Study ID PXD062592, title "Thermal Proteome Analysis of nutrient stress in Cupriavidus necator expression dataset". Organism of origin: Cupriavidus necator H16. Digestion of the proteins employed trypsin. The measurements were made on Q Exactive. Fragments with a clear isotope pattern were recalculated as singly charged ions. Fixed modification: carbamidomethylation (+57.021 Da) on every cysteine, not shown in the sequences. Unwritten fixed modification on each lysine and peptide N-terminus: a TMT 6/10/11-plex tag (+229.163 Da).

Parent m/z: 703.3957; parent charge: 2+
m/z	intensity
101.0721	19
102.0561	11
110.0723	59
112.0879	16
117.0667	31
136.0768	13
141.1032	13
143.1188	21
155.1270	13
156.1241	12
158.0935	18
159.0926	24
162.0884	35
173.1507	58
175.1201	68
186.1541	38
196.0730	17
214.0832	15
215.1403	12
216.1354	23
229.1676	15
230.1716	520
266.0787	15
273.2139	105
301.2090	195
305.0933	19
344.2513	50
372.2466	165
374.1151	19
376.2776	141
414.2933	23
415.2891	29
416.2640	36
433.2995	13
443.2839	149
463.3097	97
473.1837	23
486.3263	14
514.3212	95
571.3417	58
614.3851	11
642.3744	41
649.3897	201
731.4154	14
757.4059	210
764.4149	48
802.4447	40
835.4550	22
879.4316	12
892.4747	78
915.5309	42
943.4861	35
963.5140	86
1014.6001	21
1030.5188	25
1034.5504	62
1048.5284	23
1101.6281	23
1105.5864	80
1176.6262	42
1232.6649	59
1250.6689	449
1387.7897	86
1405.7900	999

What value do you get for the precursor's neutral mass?
1404.777 Da, found by subtracting 1.00728 from the m/z and multiplying the difference by 2.

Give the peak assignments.
376.2776: y1 +K, 463.3097: y2 +S, 649.3897: y3 +W, 764.4149: y4 +D, 835.4550: y5 +A, 892.4747: y6 +G, 963.5140: y7 +A, 1034.5504: y8 +A, 1105.5864: y9 +A, 301.2090: b1 +A, 372.2466: b2 +A, 443.2839: b3 +A, 514.3212: b4 +A, 571.3417: b5 +G, 642.3744: b6 +A, 757.4059: b7 +D, 943.4861: b8 +W, 1030.5188: b9 +S, 273.2139: a1, 344.2513: a2, 415.2891: a3, 486.3263: a4, 614.3851: a6, 1405.7900: precursor, 159.0926: imm W, 230.1716: whole tag

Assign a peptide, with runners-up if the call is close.
AAAAGADWSK (confident)

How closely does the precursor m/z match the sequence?
Computed m/z 703.3956, giving +0.1 ppm error.

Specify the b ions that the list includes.
b1, b2, b3, b4, b5, b6, b7, b8 and b9.